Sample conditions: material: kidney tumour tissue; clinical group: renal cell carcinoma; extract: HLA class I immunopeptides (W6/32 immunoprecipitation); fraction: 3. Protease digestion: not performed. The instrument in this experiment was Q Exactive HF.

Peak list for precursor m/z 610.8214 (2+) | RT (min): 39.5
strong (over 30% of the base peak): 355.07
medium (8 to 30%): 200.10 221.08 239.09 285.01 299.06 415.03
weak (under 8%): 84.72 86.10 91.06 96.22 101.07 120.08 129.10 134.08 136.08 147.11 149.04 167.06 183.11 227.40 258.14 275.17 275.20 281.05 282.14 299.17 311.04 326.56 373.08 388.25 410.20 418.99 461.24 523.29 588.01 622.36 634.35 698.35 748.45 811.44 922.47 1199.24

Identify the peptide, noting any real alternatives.
[Gln->pyro-Glu]-QVAQLYM[Oxidation]IQK
Confidence in the match: very strong, 99%
Not ruled out: -

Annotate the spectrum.
147.11 is y1; 275.17 is y2; 388.25 is y3; 698.35 is y5; 811.44 is y6; 282.14 is b3; 410.20 is b4; 523.29 is b5; 129.10 is y1-H2O; 258.14 is y2-NH3; 634.35 is y5-CH4SO; 922.47 is y7-NH3; 183.11 is a2; 86.10 is Imm-L/I; 101.07 is Imm-Q; 136.08 is Imm-Y

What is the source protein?
Membrane-associated phosphatidylinositol transfer protein 1 (PITPNM1, O00562), residues 18 to 27.

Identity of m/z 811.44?
Ion y6 is the peak at m/z 811.44: the last 6 residues (LYMIQK), charge 1+.